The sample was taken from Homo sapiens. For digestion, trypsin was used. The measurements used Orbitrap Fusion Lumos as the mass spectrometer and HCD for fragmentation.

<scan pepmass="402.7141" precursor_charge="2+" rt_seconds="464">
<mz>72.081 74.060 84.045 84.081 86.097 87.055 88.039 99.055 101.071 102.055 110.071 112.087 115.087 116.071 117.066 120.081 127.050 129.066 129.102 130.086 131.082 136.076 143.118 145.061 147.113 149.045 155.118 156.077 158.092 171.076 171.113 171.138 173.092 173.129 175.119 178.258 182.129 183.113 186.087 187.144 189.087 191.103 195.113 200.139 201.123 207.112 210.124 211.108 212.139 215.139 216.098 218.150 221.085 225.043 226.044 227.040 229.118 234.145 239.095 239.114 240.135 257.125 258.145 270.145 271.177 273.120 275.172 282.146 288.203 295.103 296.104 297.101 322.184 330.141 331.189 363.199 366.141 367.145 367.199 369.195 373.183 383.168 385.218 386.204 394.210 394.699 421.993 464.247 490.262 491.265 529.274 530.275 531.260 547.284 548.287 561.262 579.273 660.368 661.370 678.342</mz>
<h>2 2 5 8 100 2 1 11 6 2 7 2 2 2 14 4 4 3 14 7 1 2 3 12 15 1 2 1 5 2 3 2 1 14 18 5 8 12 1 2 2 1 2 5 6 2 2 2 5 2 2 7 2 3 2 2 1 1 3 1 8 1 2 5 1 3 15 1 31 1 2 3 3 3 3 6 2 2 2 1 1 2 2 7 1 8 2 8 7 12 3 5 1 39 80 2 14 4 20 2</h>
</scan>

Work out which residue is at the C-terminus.
It is lysine (K).

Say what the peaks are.
ion	m/z
Imm-Q-NH3	84.045
Imm-K-NH3	84.081
Imm-L/I	86.097
Imm-Q	101.071
a2	117.066
b2-H2O	127.050
y1-H2O	129.102
y1-NH3	130.086
b2	145.061
y1	147.113
y2-H2O	200.139
y2-NH3	201.123
y2	218.150
b3-H2O	240.135
internal-QGA	257.125
b3	258.145
internal-GSQ	273.120
y3	275.172
internal-GSQG	330.141
y4-H2O	385.218
y4-NH3	386.204
y5	490.262
y6-H2O	529.274
y6	547.284
y7	660.368

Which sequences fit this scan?
GSLGSQGAK - very strong

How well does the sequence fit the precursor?
The m/z should be 402.7141 in theory, so the error is -0.1 ppm.